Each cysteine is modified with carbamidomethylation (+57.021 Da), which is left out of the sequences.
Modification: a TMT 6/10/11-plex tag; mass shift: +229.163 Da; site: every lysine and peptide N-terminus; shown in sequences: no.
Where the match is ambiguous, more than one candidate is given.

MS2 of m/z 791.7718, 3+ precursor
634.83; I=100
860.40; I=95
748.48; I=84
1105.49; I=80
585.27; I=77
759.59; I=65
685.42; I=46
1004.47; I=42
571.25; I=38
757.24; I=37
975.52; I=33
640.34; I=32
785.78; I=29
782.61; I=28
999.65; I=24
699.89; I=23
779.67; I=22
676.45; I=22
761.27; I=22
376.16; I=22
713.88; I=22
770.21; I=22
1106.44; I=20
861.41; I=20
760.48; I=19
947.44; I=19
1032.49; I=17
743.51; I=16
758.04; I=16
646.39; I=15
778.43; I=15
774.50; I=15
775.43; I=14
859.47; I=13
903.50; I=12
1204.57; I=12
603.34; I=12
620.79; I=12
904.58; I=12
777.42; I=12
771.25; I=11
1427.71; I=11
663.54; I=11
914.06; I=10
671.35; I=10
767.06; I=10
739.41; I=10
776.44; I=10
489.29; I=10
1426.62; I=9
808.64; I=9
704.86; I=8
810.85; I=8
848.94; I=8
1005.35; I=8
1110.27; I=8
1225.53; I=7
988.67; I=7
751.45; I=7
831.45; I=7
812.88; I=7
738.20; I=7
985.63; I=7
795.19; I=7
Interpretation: FAVVITDGHVTGSPCGGIK
Estimated probability: 0.99
Modified residues: only the fixed ones
Error: +0.3 ppm
Intensity explained: 69%
Species: Homo sapiens
Neutral mass: 2372.294 Da
Peptide ends: one end was not made by the enzyme
Order not shown by the fragments: F1-V3, T6-D7, P14-C15
Annotation: y1 at 376.16 | y2 at 489.29 | y4 at 603.34 | y6 at 860.40 | y7 at 947.44 | y8 at 1004.47 | y9 at 1105.49 | y10 at 1204.57 | y11(2+) at 671.35 | y12(2+) at 699.89 | y16(2+) at 914.06 | b4 at 646.39 | b5 at 759.59 | b7 at 975.52 | b8 at 1032.49 | b10(2+) at 634.83 | b11(2+) at 685.42 | b12 at 1426.62 | b12(2+) at 713.88 | b18(2+) at 999.65 | b11-18(2+) at 676.45 | b12-18(2+) at 704.86 | b9(2+) or y4-18 at 585.27 | b13-18(2+) or y13-18(2+) at 748.48 | y13(2+) or b13(2+) at 757.24 | precursor-18(3+) at 785.78 | b5 isotope at 760.48 | y6 isotope at 861.41 | y8 isotope at 1005.35 | y9 isotope at 1106.44

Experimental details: Sample from Homo sapiens. Digested with trypsin. The peptide ions were fragmented by CID; the mass spectrometer was Orbitrap Fusion. Fragment tolerance: 0.5 m/z.